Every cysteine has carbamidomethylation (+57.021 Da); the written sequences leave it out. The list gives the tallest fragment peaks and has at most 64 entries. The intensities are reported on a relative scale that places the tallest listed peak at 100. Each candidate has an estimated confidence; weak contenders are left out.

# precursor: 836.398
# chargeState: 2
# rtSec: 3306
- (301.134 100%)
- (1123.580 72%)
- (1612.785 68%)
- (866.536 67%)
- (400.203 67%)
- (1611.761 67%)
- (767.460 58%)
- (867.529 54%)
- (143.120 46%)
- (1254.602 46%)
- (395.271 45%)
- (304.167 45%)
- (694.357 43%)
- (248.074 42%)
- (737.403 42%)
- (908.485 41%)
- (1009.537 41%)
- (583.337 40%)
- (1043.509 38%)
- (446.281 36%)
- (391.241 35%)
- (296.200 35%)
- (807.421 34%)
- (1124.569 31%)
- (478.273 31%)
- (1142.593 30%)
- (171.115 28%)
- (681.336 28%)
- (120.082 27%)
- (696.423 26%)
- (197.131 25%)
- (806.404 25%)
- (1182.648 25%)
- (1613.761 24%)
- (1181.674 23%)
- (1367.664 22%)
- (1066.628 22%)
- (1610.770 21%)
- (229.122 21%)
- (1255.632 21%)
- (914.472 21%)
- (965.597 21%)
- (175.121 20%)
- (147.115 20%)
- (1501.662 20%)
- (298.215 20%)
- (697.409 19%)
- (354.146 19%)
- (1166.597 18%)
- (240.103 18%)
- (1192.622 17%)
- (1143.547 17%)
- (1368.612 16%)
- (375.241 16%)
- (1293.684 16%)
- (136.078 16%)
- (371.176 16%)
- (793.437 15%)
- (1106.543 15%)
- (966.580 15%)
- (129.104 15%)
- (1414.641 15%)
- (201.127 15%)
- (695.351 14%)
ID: GISCMNTTLSESPFK
Posterior probability: 99%
Mods: only the fixed ones
Elemental formula: C70H114N18O25S2
Calculated mass: 1670.7644 Da
Matched intensity: 26%
Backbone bonds with an ion: 11 of 14
Measured neutral mass: 1670.781 Da
Stretches of unproven order: G1-I2, S10-E11, P13-F14
Assignments: 120.082 is F immonium, 129.104 is y1-H2O, 143.120 is a2, 147.115 is y1, 171.115 is b2, 391.241 is y3, 478.273 is y4, 694.357 is y6, 807.421 is y7, 908.485 is y8, 1009.537 is y9, 1106.543 is y10-NH3, 1123.580 is y10, 1254.602 is y11, 1414.641 is y12, 1501.662 is y13
Probably co-isolated: QQNCQGGFSSTQDTVVALHALSR/3 at m/z 835.41, with 175.121 is y1, 375.241 is y3, 446.281 is y4, 583.337 is y5, 696.423 is y6, 767.460 is y7, 866.536 is y8, 965.597 is y9, 1181.674 is y11

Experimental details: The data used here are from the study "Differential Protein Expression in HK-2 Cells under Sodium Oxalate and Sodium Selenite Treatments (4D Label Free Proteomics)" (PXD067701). Organism(s): Homo sapiens. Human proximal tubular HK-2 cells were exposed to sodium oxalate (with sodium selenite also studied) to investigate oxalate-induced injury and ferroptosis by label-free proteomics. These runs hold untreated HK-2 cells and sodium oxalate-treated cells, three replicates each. Sample details: strain: HK-2; material: cells; treatment: sodium oxalate. Proteolysis was carried out with trypsin. Instrument = Q Exactive; fragmentation = HCD.